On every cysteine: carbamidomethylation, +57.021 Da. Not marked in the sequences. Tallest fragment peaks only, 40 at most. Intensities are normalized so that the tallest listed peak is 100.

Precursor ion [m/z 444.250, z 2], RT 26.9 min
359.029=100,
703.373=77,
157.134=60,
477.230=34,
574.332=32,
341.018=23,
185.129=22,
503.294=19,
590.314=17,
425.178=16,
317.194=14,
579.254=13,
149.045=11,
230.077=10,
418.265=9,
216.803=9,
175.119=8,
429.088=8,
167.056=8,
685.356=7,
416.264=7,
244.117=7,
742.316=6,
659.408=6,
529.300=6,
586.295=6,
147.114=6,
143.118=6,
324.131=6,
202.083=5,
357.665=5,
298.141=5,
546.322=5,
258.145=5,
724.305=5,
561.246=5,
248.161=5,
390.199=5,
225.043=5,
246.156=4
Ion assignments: [(157.13, "a2"), (175.12, "y1"), (185.13, "b2"), (246.16, "y2"), (258.15, "int. ASV"), (317.19, "y3"), (416.26, "y4"), (503.29, "y5"), (574.33, "y6"), (703.37, "y7")]
Call: AIEASVAAR
Match confidence: confident
Formula: C37H66N12O13
Bonds covered: 7 of 8
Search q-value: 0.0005
Precursor neutral mass: 886.485 Da

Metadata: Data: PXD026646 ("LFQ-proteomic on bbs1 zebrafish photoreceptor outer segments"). Species: Danio rerio. Study of the role of Bbs1/BBSome in zebrafish photoreceptor outer segment protein composition. Outer segments were mechanically isolated and sucrose-gradient enriched from adult (5 month) zygotic bbs1 mutants and wild-type sibling controls (4 pooled samples each) and analysed by label-free quantitative proteomics. Recorded for this sample: material: photoreceptor outer segments (retina); genotype: bbs1 knockout; time: adult, 5 months; extract: sucrose gradient enriched outer segments. The protein sample was treated with trypsin for digestion. Fragmentation: HCD; instrument: Q Exactive HF.